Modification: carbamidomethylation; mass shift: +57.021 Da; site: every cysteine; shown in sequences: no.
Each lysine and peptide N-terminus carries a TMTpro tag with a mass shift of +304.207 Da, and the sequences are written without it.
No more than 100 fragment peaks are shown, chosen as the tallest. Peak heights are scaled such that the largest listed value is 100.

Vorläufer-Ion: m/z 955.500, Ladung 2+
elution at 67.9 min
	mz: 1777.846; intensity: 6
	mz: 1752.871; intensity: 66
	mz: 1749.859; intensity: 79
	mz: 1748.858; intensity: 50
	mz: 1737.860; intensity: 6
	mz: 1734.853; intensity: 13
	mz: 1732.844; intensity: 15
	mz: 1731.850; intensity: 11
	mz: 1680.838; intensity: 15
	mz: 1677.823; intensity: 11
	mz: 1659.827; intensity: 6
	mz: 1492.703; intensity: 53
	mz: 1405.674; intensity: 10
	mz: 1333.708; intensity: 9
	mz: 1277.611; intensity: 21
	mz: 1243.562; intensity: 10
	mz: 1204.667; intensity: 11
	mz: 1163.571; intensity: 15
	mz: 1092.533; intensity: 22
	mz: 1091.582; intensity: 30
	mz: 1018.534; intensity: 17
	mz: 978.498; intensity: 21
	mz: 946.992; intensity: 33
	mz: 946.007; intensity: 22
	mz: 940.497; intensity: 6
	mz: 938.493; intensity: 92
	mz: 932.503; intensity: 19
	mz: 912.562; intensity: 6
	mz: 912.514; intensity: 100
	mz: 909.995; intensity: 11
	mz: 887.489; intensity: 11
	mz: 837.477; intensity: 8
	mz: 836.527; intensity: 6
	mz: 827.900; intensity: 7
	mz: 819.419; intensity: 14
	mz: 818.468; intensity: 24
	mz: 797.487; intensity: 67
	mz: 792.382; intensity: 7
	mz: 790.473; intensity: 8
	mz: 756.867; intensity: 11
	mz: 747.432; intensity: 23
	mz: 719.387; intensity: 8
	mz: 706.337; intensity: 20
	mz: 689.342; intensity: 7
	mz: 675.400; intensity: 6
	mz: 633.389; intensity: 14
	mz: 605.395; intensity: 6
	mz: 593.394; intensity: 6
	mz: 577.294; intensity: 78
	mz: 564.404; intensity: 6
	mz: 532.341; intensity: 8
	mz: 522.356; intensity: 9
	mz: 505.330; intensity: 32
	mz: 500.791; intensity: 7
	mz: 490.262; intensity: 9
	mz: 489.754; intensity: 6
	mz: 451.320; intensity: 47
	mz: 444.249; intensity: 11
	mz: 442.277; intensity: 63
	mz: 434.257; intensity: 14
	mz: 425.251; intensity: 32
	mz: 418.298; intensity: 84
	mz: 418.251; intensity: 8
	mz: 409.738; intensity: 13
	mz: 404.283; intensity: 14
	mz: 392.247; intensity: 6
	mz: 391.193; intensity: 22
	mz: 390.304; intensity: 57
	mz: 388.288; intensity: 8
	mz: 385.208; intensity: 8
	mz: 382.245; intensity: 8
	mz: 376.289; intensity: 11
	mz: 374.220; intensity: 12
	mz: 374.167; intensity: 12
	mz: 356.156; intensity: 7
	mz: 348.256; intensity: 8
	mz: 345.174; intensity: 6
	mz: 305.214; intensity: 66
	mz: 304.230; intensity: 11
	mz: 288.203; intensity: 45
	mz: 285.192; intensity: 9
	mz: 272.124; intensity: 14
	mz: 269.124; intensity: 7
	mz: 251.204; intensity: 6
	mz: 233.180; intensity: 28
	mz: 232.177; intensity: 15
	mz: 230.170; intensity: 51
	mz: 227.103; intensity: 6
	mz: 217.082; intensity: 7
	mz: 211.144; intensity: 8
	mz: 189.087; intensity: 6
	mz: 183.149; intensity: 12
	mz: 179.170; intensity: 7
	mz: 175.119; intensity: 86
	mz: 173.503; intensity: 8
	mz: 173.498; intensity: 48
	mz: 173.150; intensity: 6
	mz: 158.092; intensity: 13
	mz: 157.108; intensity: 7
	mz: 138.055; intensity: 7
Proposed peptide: LSQNACILESVSER
Estimated confidence: confident
Bond coverage: 12 of 13
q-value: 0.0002
Order not shown by the fragments: S12-E13
Peaks accounted for:
ion	m/z
y1-H2O	157.108
y1-NH3	158.092
y1	175.119
whole tag	305.214
y3-NH3	374.167
a1	390.304
y3	391.193
b1	418.298
y4	490.262
b2	505.330
y5	577.294
a3	605.395
b3	633.389
y6	706.337
b4	747.432
a5	790.473
b5	818.468
y7	819.419
y8	932.503
precursor-NH3 2+	946.992
b6	978.498
b7	1091.582
y9	1092.533
y10	1163.571
b8	1204.667
y11	1277.611
b9	1333.708
y12	1405.674
y13	1492.703

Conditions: The sample was prepared from Rattus norvegicus. Experimental condition: material: whole brain. For digestion, trypsin was used. Instrument used: Orbitrap Fusion. Fragmentation used: HCD.